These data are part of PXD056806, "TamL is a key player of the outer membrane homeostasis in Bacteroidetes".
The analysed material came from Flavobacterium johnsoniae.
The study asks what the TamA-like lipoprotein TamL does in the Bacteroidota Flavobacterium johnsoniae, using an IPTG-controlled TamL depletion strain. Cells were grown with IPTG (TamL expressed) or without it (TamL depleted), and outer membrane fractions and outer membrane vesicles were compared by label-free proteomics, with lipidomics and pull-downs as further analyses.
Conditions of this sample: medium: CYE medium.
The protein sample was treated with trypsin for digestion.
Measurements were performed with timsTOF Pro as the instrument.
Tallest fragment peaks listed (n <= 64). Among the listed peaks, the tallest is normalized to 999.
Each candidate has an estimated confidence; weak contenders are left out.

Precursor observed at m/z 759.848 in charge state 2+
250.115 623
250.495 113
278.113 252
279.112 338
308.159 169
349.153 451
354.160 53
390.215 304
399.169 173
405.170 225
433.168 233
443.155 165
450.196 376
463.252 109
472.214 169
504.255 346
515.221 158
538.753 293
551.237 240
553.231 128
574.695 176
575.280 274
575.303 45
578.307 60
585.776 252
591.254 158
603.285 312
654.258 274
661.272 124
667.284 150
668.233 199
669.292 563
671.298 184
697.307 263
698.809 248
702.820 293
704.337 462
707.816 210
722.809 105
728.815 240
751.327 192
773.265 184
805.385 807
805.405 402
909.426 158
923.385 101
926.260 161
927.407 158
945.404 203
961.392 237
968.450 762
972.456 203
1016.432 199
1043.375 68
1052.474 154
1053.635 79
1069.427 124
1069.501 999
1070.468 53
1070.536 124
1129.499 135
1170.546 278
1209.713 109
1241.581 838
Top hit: NYATTYTEANGWK
Posterior probability: 0.99
Molecular formula: C68H95N17O23 | Bonds covered: 10 of 12 | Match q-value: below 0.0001 | Protein match: chitinase (SAMN05444388_102313, A0A1M5IZ07) | Protein positions: 283-295 | Protein's organism: Flavobacterium johnsoniae | Order not fixed by the main ion series: G11-K13
Peak assignments: 250.12 -> a2, 278.11 -> b2, 349.15 -> b3, 390.22 -> y3, 433.17 -> b4-NH3, 450.20 -> b4, 504.26 -> y4, 551.24 -> b5, 575.30 -> y5, 585.78 -> y10++, 702.82 -> y12++, 704.34 -> y6, 751.33 -> precursor-NH3++, 805.39 -> y7, 968.45 -> y8, 1052.47 -> y9-NH3, 1069.50 -> y9, 1129.50 -> b10, 1170.55 -> y10, 1241.58 -> y11